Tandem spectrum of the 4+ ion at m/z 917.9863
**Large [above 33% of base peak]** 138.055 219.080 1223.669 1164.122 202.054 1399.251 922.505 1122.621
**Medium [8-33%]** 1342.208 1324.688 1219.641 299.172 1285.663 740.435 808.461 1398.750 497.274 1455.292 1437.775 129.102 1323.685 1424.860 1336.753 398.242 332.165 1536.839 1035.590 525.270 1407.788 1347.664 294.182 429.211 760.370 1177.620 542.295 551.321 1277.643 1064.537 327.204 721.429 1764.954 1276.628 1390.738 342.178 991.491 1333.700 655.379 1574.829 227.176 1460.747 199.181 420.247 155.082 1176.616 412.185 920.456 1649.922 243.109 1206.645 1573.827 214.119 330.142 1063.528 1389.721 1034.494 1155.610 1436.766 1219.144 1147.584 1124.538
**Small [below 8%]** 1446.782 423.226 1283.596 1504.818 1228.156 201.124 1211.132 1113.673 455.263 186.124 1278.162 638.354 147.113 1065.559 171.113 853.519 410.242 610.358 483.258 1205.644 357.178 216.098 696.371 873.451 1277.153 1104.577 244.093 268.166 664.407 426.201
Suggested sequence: AM[Oxidation]LSGANVLILDQPTNHLDLEAITSLNSGLKEFK
Match probability: 0.99
Other contenders: -
Modified residues: oxidation on M2; Formula: C161H266N42O53S; Theoretical neutral mass: 3667.9131 Da; Precursor error: +0.8 ppm; Precursor neutral mass: 3667.916 Da; Order not shown by the fragments: A1-M2, S4-N7, P14-L18
Ion assignments:
- 129.102: y1-H2O
- 147.113: y1
- 155.082: b2-CH4SO
- 171.113: GL internal
- 186.124: NV-CO internal
- 199.181: LI-CO internal
- 201.124: LS internal
- 214.119: NV internal
- 216.098: TN internal
- 219.080: b2
- 227.176: LI internal
- 243.109: GAN internal
- 244.093: DQ internal
- 268.166: b3-CH4SO
- 294.182: y2
- 327.204: NVL internal
- 330.142: SGAN internal
- 332.165: b3
- 342.178: GANV internal
- 357.178: LDQ internal
- 398.242: ANVL internal
- 423.226: y3
- 483.258: b6-CH4SO
- 551.321: y4
- 664.407: y5
- 696.371: b8-CH4SO
- 721.429: y6
- 760.370: b8
- 808.461: y7
- 873.451: b9
- 922.505: y8
- 1035.590: y9
- 1122.621: y10
- 1155.610: y21-NH3²⁺
- 1164.122: y21²⁺
- 1206.645: y11-NH3
- 1219.144: y22-H2O²⁺
- 1219.641: y22-NH3²⁺
- 1223.669: y11
- 1228.156: y22²⁺
- 1277.153: y23-NH3²⁺
- 1277.643: y23-NH3²⁺+i
- 1278.162: y23-NH3²⁺+2i
- 1285.663: y23²⁺
- 1324.688: b13-H2O
- 1333.700: y24-NH3²⁺
- 1336.753: y12
- 1342.208: y24²⁺
- 1398.750: y25²⁺
- 1399.251: y25²⁺+i
- 1407.788: y13
- 1446.782: y26-NH3²⁺
- 1455.292: y26²⁺
- 1504.818: y27²⁺
- 1536.839: y14
- 1649.922: y15
- 1764.954: y16

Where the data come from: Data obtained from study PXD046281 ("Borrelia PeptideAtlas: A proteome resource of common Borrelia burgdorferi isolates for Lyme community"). Sampled organism(s): Borreliella burgdorferi. Sample details: run type: fraction series; strain: B31-5A4; extract: total proteome, high pH reversed-phase fractionation; fraction: fraction 10.